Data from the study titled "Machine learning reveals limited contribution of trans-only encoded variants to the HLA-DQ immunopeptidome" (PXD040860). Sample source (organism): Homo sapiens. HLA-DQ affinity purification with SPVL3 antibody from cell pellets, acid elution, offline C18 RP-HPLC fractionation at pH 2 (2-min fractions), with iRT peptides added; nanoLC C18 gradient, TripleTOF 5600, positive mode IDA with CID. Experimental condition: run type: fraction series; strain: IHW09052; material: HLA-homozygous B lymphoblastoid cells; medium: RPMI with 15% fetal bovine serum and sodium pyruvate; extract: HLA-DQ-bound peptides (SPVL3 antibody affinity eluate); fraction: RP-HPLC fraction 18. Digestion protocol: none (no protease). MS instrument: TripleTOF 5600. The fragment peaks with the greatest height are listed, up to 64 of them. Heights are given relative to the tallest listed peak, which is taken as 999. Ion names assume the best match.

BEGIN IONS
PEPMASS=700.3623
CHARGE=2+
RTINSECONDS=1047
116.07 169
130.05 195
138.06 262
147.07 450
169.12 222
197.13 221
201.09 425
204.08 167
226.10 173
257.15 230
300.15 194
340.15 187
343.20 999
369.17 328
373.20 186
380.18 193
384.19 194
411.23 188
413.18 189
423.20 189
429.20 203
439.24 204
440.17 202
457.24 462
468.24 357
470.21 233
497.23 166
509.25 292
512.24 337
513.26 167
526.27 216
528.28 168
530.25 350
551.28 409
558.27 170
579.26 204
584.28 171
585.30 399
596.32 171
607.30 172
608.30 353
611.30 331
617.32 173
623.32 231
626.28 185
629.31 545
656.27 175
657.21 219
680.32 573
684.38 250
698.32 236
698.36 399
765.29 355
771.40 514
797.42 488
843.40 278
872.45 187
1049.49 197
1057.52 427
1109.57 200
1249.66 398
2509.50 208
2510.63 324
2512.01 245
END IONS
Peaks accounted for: {"343.20": "y3+ +PVQ", "457.24": "y4+ +N", "528.28": "y5+ +A", "585.30": "y6+ +G", "684.38": "y7+ +V", "771.40": "y8+ +S", "201.09": "b2+ +AE", "300.15": "b3+ +V", "530.25": "b5+ +TE", "629.31": "b6+ +V", "872.45": "b9+ +SVG", "1057.52": "b11+ +AN", "130.05": "y1-NH3+", "512.24": "b5-H2O+", "611.30": "b6-H2O+", "797.42": "b8-H2O+"}
Peptide call: AEVTEVSVGANPVQ
Estimated confidence: 90%
Modified residues: none; Theoretical neutral mass: 1398.6991 Da; Precursor error: +7.8 ppm; Intensity explained: 35%; Bond coverage: 9 of 13; From protein: SPARC (SPARC, P09486); Protein positions: 36-49; Species: Homo sapiens; Order not shown by the fragments: A1-E2, T4-E5, P12-Q14